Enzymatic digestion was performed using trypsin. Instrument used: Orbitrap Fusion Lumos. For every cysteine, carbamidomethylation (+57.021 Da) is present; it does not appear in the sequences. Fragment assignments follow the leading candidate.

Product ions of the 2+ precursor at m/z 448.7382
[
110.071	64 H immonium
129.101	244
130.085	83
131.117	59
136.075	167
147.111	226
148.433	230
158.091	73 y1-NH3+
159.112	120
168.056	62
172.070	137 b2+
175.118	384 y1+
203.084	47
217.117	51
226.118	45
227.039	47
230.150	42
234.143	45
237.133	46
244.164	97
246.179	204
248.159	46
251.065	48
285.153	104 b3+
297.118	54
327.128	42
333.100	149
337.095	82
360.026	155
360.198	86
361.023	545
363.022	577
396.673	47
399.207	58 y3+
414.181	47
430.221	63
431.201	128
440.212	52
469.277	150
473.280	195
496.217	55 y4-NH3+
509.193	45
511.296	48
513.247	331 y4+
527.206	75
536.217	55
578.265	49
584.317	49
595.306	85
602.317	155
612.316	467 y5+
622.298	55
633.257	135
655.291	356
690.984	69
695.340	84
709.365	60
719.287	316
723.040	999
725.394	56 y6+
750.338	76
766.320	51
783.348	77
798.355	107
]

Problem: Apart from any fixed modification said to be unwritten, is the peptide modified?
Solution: No, none.

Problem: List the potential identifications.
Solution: NGLVNSHR (prob. 99%)